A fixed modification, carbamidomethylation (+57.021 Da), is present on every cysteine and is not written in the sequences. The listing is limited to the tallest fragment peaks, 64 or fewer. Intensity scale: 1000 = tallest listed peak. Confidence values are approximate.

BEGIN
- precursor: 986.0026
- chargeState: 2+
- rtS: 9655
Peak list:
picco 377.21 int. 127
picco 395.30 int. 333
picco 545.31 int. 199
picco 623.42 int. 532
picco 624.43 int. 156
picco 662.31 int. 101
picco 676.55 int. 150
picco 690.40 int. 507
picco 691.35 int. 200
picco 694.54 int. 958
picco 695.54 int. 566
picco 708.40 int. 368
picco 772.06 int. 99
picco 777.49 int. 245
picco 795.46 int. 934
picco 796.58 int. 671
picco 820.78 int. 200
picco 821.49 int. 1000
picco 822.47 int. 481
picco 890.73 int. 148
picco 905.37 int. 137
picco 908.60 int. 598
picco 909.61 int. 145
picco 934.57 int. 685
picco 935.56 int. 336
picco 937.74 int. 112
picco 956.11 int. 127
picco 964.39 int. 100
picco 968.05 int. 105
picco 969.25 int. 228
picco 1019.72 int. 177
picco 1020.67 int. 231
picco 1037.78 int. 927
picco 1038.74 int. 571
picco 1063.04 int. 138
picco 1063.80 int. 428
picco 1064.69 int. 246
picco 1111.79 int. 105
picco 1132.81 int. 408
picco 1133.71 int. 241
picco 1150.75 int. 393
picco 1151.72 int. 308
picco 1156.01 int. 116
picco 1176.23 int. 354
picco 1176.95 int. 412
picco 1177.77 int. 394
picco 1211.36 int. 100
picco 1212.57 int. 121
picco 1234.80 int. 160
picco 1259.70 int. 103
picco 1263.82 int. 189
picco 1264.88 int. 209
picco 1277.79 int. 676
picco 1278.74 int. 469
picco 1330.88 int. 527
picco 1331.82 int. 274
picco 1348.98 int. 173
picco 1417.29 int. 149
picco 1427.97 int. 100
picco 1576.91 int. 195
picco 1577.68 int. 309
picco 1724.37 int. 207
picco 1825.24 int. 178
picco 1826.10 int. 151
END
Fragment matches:
395.30  y3
545.31  b5
623.42  y5
624.43  y5 iso1
676.55  y6-H2O
690.40  b6-H2O
691.35  b6-H2O iso1
694.54  y6
695.54  y6 iso1
708.40  b6
777.49  y7-H2O
795.46  y7
821.49  b7
822.47  b7 iso1
908.60  y8
909.61  y8 iso1
934.57  b8
935.56  b8 iso1
1019.72  y9-H2O
1020.67  y9-NH3
1037.78  y9
1038.74  y9 iso1
1150.75  y10
1151.72  y10 iso1
1259.70  b11-H2O
1263.82  y11
1277.79  b11
1278.74  b11 iso1
1576.91  b14
Assignment: (+43.01)-GELDSYLIEITADIFTK
Match confidence: fairly confident, 90%
PTMs: carbamylation on the N-terminus
Chemical formula: C89H139N19O31
Bond coverage: 9 of 16
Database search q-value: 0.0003
From protein: 6-phosphogluconate dehydrogenase, NADP(+)-dependent, decarboxylating (gndA, P80859)
Position in protein: 224-240
Species: Bacillus subtilis

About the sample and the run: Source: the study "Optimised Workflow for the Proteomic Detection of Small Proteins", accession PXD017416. The sample originates from Bacillus subtilis subsp. subtilis str. 168. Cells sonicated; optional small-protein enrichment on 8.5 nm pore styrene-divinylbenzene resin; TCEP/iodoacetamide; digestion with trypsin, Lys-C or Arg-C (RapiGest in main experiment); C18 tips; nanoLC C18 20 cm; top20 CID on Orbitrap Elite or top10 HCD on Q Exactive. Experimental condition: strain: 168 trp+; material: cells; extract: Lys-C digest; method: LTQ Orbitrap Elite, CID. Digestion was done with trypsin. Which fragmentation method? CID. Fragment tolerance: 0.5 m/z.